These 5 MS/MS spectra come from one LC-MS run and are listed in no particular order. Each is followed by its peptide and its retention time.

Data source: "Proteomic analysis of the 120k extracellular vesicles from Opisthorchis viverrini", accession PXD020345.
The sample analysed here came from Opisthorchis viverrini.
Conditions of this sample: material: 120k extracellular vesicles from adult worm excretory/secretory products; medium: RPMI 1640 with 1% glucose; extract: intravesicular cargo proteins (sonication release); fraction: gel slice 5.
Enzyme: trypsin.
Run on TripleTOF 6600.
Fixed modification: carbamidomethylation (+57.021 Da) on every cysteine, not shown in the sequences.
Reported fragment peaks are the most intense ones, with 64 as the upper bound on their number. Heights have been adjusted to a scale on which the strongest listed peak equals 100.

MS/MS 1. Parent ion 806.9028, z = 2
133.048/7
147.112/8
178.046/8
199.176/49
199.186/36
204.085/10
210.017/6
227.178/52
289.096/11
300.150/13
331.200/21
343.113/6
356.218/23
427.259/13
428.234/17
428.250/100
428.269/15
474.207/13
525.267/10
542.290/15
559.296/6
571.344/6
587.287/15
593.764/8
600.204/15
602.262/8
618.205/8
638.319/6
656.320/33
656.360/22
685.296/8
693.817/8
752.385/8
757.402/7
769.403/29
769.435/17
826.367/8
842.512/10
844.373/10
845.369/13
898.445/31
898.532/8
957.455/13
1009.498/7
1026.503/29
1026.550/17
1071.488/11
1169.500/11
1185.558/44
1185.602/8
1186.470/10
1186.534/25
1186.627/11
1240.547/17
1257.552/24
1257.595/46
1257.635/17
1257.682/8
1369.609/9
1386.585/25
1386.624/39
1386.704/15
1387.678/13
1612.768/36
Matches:
- LIEACQELNNPPSK: 0.99
Peak assignments:
m/z 428.250: y4
m/z 227.178: b2
m/z 199.176: a2
m/z 1257.595: y11
m/z 1185.558: b10
m/z 1386.624: y12
m/z 656.320: y6
m/z 898.445: y8
m/z 1026.503: y9
m/z 1186.534: y10
m/z 356.218: b3
m/z 331.200: y3
m/z 1240.547: y11-NH3
m/z 769.435: y7
m/z 542.290: y5
m/z 587.287: b5
m/z 427.259: b4
m/z 474.207: int. IEAC
m/z 957.455: b8
m/z 1071.488: b9
m/z 1169.500: y10-NH3
m/z 289.096: int. CQ
m/z 525.267: y5-NH3
m/z 844.373: b7
m/z 1369.609: y12-NH3
m/z 693.817: y12++
m/z 147.112: y1
m/z 593.764: y10++
m/z 685.296: y12-NH3++
m/z 752.385: y7-NH3
m/z 826.367: b7-H2O
m/z 1009.498: y9-NH3
m/z 559.296: a5
m/z 638.319: y6-H2O
Retention time: 19.4 min

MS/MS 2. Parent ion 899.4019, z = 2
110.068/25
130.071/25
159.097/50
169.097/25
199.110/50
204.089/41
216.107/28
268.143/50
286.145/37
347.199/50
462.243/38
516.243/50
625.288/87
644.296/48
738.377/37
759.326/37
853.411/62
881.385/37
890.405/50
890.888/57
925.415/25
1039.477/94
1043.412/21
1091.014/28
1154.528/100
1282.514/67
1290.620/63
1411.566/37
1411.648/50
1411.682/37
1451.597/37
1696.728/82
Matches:
- TPSTEQDWDLYDATR: 0.99
Peak assignments:
m/z 1154.528: y9
m/z 1039.477: y8
m/z 625.288: y5
m/z 1696.728: y14
m/z 853.411: y7
m/z 890.888: p-NH3++
m/z 1411.648: y11
m/z 347.199: y3
m/z 199.110: b2
m/z 268.143: b3-H2O
m/z 516.243: b5
m/z 890.405: p-H2O++
m/z 644.296: b6
m/z 462.243: y4
m/z 286.145: b3
m/z 738.377: y6
m/z 759.326: b7
m/z 1451.597: b12
m/z 1043.412: b9-NH3
Retention time: 25.7 min

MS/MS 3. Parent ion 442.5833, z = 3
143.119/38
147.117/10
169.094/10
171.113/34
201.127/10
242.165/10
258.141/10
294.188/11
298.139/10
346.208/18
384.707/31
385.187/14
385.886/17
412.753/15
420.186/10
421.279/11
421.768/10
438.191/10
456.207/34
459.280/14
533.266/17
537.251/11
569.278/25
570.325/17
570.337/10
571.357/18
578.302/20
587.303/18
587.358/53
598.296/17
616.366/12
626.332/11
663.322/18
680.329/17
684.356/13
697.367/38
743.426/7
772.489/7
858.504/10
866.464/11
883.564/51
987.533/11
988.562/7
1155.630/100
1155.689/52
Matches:
- AVPAESAIQLAQK: 0.99
Peak assignments:
m/z 1155.630: y11
m/z 587.358: y5
m/z 143.119: a2
m/z 171.113: b2
m/z 456.207: int. PAESA
m/z 578.302: y11++
m/z 346.208: y3
m/z 385.886: y11+++
m/z 570.325: y5-NH3
m/z 459.280: y4
m/z 626.332: b7
m/z 537.251: b6-H2O
m/z 294.188: y5++
m/z 987.533: y9
m/z 147.117: y1
m/z 169.094: int. PA
m/z 258.141: y2-NH3
m/z 298.139: int. PAE
m/z 858.504: y8
Retention time: 22.4 min

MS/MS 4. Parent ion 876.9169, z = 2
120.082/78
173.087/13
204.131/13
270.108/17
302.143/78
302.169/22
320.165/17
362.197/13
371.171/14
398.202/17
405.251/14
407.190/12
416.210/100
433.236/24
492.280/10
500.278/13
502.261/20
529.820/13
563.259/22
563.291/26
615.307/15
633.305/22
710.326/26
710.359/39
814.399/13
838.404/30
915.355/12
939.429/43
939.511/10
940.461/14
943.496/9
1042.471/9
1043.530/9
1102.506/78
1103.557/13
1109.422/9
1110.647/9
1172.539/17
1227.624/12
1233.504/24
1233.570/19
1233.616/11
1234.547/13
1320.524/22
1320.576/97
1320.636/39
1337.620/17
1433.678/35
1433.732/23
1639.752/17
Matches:
- ATFLSMYTQFFPDGK: 0.99
Peak assignments:
m/z 416.210: y4
m/z 1320.576: y11
m/z 302.143: b3-H2O
m/z 1102.506: y9
m/z 120.082: imm. F
m/z 939.429: y8
m/z 710.359: y6
m/z 1433.678: y12
m/z 838.404: y7
m/z 563.291: y5
m/z 433.236: b4
m/z 633.305: b6-H2O
m/z 502.261: b5-H2O
m/z 1233.570: y10
m/z 1172.539: b10-H2O
m/z 270.108: int. PDG
m/z 320.165: b3
m/z 398.202: y4-H2O
m/z 1337.620: b11
m/z 405.251: a4
m/z 173.087: b2
m/z 204.131: y2
m/z 814.399: b7
Retention time: 38.1 min

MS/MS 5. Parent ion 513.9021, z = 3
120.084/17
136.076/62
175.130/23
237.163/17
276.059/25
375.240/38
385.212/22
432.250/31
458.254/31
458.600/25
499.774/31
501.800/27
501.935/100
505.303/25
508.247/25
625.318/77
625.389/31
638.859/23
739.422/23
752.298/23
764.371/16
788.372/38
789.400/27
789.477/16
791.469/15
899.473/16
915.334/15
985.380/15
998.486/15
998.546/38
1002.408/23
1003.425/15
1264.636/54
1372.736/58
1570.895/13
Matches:
- DCEHPLYSYSLR: 0.99
Peak assignments:
m/z 625.318: y5
m/z 136.076: imm. Y
m/z 1264.636: y10
m/z 375.240: y3
m/z 788.372: y6
m/z 998.546: y8
m/z 499.774: y8++
m/z 276.059: b2
m/z 752.298: b6
m/z 1002.408: b8
m/z 915.334: b7
m/z 1003.425: b8 isotope
Retention time: 22.7 min